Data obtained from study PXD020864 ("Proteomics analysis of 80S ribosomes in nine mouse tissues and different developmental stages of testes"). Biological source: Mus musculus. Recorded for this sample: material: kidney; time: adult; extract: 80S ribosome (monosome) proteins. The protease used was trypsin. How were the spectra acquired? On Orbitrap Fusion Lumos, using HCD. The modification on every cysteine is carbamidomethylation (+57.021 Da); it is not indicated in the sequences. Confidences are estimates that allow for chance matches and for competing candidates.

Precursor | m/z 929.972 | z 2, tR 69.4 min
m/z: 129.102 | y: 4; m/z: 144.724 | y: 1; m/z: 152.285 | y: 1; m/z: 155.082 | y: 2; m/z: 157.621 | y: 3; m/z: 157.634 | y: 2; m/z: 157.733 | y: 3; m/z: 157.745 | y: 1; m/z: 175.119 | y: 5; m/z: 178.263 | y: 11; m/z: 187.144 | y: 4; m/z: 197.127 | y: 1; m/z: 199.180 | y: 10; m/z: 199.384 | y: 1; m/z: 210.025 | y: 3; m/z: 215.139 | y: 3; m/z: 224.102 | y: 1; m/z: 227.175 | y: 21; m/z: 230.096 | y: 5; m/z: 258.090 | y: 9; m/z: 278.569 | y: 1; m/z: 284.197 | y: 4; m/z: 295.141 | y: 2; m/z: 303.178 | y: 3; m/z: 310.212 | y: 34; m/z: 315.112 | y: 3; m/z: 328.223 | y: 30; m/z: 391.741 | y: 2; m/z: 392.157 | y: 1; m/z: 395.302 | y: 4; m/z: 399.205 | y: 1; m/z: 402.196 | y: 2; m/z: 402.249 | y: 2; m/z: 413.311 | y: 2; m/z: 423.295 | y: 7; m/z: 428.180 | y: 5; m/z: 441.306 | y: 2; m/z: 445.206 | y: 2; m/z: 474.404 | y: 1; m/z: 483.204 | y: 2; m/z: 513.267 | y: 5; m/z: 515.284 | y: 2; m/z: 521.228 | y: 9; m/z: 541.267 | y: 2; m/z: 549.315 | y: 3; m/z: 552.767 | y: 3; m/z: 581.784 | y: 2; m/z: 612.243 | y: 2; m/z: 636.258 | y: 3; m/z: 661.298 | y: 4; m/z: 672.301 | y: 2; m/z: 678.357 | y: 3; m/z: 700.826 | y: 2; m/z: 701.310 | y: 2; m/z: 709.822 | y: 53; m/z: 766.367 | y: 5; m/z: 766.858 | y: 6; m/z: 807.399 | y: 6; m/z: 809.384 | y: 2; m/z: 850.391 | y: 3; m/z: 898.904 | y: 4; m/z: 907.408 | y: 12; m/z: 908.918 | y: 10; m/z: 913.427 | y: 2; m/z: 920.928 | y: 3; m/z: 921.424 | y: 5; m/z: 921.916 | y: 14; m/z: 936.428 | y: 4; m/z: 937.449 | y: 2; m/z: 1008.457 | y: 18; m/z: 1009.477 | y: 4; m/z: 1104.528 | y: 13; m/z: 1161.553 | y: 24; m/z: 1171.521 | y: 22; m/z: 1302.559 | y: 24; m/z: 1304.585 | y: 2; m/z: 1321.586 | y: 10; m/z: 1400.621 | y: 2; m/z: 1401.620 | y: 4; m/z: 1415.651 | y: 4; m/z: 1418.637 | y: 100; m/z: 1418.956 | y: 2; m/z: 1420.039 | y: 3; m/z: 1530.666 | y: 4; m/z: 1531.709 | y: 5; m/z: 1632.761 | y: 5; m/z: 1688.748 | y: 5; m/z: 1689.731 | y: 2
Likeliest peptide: LLTLPCGPAEEEFVQR, confident, 99%
Formula: C82H131N21O26S; Calculated monoisotopic mass: 1857.9295 Da; Cleavages seen: 12 of 15; Residues whose order the peaks leave open: P8-E10
Fragment ions:
155.082 GP internal
175.119 y1
187.144 LT-CO internal
197.127 LT-H2O internal
199.180 a2
215.139 LT internal
227.175 b2
230.096 PC-CO internal
258.090 PC internal
303.178 y2
310.212 b3-H2O
315.112 PCG internal
328.223 b3
402.249 y3
413.311 a4
423.295 b4-H2O
441.306 b4
483.204 PCGPA internal
549.315 y4
552.767 y9^2
612.243 PCGPAE internal
661.298 y11^2
678.357 y5
701.310 y12-NH3^2
709.822 y12^2
766.367 y13^2
807.399 y6
1104.528 y9
1161.553 y10
1321.586 y11
1400.621 y12-H2O
1401.620 y12-NH3
1418.637 y12
1531.709 y13
1632.761 y14